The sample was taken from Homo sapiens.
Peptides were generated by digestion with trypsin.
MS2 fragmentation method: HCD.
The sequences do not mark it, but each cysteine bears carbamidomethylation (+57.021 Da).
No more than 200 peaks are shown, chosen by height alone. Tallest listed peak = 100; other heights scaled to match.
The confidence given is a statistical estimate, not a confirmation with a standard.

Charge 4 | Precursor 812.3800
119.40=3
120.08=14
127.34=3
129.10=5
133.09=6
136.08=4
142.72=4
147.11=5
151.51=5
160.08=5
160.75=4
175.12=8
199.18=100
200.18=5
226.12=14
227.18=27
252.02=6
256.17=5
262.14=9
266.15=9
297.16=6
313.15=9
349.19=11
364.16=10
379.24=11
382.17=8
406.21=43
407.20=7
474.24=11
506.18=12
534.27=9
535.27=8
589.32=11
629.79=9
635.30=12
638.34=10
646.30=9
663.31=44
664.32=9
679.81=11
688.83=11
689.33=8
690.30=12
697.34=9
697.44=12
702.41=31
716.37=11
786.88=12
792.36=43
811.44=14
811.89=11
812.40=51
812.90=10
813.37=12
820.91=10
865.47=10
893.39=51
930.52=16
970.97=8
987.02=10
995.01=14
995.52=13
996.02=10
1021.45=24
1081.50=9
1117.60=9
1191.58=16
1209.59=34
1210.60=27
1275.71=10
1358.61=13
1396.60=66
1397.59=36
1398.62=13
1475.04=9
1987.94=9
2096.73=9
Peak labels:
175.12	y1
349.19	y3
406.21	y4
534.27	y5
663.31	y6
792.36	y7
893.39	y8
1021.45	y9
1209.59	b12
474.24	b5-H2O
1191.58	b12-H2O
313.15	internal-SPQ
120.08	Imm-F
664.32	y6 iso1
1210.60	b12 iso1
Sequence: AAFTTPDHAPLSPQSSVASSGSEQTEEQGSSR
Probability correct: 90%
Modifications: none
Molecular formula: C133H208N40O55
Theoretical neutral mass: 3245.4709 Da
Precursor error: +6.2 ppm
Intensity explained: 30%
Source protein: Protein Smaug homolog 2 (SAMD4B, Q5PRF9)
Location: 260-291
Protein's organism: Homo sapiens
Observed mass: 3245.491 Da
Residues the ladder does not order: A1-S12, P13-E23